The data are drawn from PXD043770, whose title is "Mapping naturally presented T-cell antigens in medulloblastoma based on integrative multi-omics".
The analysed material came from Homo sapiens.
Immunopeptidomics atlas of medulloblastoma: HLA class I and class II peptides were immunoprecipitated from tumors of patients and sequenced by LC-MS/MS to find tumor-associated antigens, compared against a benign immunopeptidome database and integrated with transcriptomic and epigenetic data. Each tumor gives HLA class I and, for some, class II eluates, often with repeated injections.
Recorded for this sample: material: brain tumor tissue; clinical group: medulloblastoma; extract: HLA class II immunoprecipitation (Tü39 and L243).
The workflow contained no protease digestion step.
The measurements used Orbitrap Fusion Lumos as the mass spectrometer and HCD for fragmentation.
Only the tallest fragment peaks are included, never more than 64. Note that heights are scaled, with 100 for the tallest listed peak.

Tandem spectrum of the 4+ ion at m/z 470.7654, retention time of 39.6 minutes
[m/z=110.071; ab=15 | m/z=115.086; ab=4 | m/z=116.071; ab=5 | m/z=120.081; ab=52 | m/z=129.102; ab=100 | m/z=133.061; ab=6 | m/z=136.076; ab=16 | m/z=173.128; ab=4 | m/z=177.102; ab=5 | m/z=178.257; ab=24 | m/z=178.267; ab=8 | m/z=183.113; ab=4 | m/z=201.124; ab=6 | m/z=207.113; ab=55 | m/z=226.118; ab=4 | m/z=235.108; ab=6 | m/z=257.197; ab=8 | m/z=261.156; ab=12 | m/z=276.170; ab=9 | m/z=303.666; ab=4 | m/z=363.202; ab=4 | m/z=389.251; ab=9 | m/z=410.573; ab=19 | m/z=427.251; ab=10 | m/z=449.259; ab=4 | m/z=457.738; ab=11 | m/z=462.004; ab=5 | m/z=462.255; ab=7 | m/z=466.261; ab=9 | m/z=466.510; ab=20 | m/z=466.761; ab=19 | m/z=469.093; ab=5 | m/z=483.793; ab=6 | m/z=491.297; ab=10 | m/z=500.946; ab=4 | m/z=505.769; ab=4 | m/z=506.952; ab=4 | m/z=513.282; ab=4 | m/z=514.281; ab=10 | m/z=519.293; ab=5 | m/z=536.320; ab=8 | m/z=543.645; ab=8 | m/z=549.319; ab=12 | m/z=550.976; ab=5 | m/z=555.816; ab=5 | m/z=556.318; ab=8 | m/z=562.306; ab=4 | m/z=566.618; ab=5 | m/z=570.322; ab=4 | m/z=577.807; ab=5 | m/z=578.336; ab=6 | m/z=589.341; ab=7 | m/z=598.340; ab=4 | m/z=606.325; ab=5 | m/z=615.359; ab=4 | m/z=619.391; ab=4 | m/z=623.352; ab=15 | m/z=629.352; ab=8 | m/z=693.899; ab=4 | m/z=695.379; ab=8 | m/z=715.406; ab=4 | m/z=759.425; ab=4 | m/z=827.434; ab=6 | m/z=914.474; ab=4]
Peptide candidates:
#1 SFKKSFKLSGFSFKKN (near certain, 99%)
Modifications: none; Molecular formula: C90H138N22O22; Calculated mass: 1879.0356 Da; Error: -1.7 ppm; Intensity explained: 55%; Bond coverage: 14 of 15; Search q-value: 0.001; Organism: Homo sapiens; Measured neutral mass: 1879.032 Da
Assigned peaks:
[m/z=110.071; ab=15; id=n/a | m/z=115.086; ab=4; id=n/a | m/z=116.071; ab=5; id=n/a | m/z=120.081; ab=52; id=F immonium | m/z=129.102; ab=100; id=n/a | m/z=133.061; ab=6; id=y1 | m/z=136.076; ab=16; id=n/a | m/z=173.128; ab=4; id=internal LS-CO | m/z=177.102; ab=5; id=n/a | m/z=178.257; ab=24; id=n/a | m/z=178.267; ab=8; id=n/a | m/z=183.113; ab=4; id=internal LS-H2O | m/z=201.124; ab=6; id=internal LS | m/z=207.113; ab=55; id=a2 | m/z=226.118; ab=4; id=n/a | m/z=235.108; ab=6; id=b2 | m/z=257.197; ab=8; id=internal KK | m/z=261.156; ab=12; id=y2 | m/z=276.170; ab=9; id=internal FK | m/z=303.666; ab=4; id=y5-NH3²⁺ | m/z=363.202; ab=4; id=b3 | m/z=389.251; ab=9; id=y3 | m/z=410.573; ab=19; id=n/a | m/z=427.251; ab=10; id=b7²⁺ | m/z=449.259; ab=4; id=n/a | m/z=457.738; ab=11; id=y8²⁺ | m/z=462.004; ab=5; id=n/a | m/z=462.255; ab=7; id=n/a | m/z=466.261; ab=9; id=prec-H2O⁴⁺ | m/z=466.510; ab=20; id=prec-NH3⁴⁺ | m/z=466.761; ab=19; id=prec-NH3⁴⁺+i | m/z=469.093; ab=5; id=n/a | m/z=483.793; ab=6; id=b8²⁺ | m/z=491.297; ab=10; id=b4 | m/z=500.946; ab=4; id=n/a | m/z=505.769; ab=4; id=y9-NH3²⁺ | m/z=506.952; ab=4; id=n/a | m/z=513.282; ab=4; id=n/a | m/z=514.281; ab=10; id=y9²⁺ | m/z=519.293; ab=5; id=y4-NH3 | m/z=536.320; ab=8; id=y4 | m/z=543.645; ab=8; id=n/a | m/z=549.319; ab=12; id=y14³⁺ | m/z=550.976; ab=5; id=n/a | m/z=555.816; ab=5; id=b10²⁺ | m/z=556.318; ab=8; id=n/a | m/z=562.306; ab=4; id=n/a | m/z=566.618; ab=5; id=n/a | m/z=570.322; ab=4; id=n/a | m/z=577.807; ab=5; id=n/a | m/z=578.336; ab=6; id=b5 | m/z=589.341; ab=7; id=n/a | m/z=598.340; ab=4; id=y15³⁺ | m/z=606.325; ab=5; id=y5-NH3 | m/z=615.359; ab=4; id=n/a | m/z=619.391; ab=4; id=n/a | m/z=623.352; ab=15; id=y5 | m/z=629.352; ab=8; id=b11²⁺ | m/z=693.899; ab=4; id=n/a | m/z=695.379; ab=8; id=y12²⁺ | m/z=715.406; ab=4; id=n/a | m/z=759.425; ab=4; id=y13²⁺ | m/z=827.434; ab=6; id=y7 | m/z=914.474; ab=4; id=y8]